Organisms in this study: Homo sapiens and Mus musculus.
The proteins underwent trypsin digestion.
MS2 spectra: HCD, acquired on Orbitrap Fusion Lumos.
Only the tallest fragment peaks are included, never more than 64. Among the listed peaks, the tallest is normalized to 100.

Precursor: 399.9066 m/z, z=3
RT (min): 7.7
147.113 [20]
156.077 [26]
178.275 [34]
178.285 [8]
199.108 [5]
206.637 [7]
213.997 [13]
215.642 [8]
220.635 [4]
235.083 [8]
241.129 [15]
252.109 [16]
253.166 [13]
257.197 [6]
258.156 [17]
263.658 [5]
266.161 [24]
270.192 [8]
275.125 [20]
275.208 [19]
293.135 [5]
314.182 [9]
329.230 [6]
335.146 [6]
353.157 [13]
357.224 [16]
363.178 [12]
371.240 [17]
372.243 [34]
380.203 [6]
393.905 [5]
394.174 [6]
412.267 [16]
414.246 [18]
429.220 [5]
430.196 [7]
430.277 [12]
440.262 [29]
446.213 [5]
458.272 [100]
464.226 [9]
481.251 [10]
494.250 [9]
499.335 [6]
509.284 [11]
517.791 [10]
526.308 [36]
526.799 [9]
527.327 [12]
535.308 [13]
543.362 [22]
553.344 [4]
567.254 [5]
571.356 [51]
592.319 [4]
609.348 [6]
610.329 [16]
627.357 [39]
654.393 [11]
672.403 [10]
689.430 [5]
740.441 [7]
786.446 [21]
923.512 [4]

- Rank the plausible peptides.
  TRVTLTNHKK
ID confidence: firm

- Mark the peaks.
  458.272 (b4) | 571.356 (b5) | 627.357 (y5) | 526.308 (y4) | 440.262 (b4-H2O) | 266.161 (int(HK)) | 543.362 (a5) | 786.446 (b7) | 147.113 (y1) | 275.208 (y2) | 258.156 (b2) | 610.329 (y5-NH3) | 252.109 (int(NH)) | 412.267 (y3) | 357.224 (b3) | 241.129 (b2-NH3) | 353.157 (int(TNH)) | 430.277 (a4) | 654.393 (b6-H2O) | 509.284 (y4-NH3) | 481.251 (int(TNHK)) | 672.403 (b6) | 517.791 (b9-NH3^2) | 314.182 (y5^2) | 206.637 (y3^2) | 740.441 (y6) | 380.203 (int(NHK)) | 329.230 (a3) | 257.197 (y2-H2O) | 335.146 (int(TNH-H2O)) | 609.348 (y5-H2O) | 393.905 (p-H2O^3) | 263.658 (y4^2) | 220.635 (b4-H2O^2) | 553.344 (b5-H2O) | 923.512 (b8)

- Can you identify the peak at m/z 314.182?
  The annotation at m/z 314.182 is y5^2, which stands for the last 5 residues (TNHKK), charge 2+.

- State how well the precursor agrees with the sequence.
  Calculation gives m/z 399.9069, hence an error of -0.8 ppm.

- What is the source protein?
  Pleiotropic regulator 1 (PLRG1, O43660, Homo sapiens), residues 364 to 373; it is shared, with other genes numbering 1.